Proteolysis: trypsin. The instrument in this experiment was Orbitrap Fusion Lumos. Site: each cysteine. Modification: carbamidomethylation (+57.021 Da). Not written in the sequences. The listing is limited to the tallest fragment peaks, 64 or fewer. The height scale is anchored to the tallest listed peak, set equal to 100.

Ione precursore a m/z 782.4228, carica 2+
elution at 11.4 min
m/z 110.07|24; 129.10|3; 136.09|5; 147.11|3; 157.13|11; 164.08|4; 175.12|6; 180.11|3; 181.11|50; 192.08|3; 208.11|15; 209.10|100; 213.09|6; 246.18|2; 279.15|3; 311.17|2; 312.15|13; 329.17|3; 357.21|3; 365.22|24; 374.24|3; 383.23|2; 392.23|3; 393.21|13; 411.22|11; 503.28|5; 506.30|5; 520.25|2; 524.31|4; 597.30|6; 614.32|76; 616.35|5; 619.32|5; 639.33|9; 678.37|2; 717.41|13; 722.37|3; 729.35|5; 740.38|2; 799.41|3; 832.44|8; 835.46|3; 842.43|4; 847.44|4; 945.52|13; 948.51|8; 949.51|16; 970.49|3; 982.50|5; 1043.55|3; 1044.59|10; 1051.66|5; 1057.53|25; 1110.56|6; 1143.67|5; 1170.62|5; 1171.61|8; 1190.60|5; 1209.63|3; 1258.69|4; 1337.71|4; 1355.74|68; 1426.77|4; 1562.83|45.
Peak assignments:
  147.11 y1 +K
  246.18 y2 +V
  374.24 y3 +Q
  503.28 y4 +E
  717.41 y6 +TL
  832.44 y7 +D
  945.52 y8 +L
  1044.59 y9 +V
  1143.67 y10 +V
  1258.69 y11 +D
  1355.74 y12 +P
  678.37 y12²⁺
  1426.77 y13 +A
  209.10 b2 +HA
  520.25 b5 +PDV
  619.32 b6 +V
  847.44 b8 +LD
  1190.60 b11 +TLE
  129.10 y1-H2O
  357.21 y3-NH3
  1337.71 y12-H2O
  1043.55 b10-H2O
  181.11 a2
  213.09 internal PD
  312.15 internal PDV
  411.22 internal PDVV
  524.31 internal PDVVL
  639.33 internal PDVVLD
  110.07 H immonium
Possible peptides:
1) HAPDVVLDTLEQVK (confident, 99%)
Modified residues: none
Molecular formula: C69H114N18O23
Theoretical neutral mass: 1562.8304 Da
Precursor error: +0.4 ppm
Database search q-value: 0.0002
Order not fixed by the main ion series: T9-L10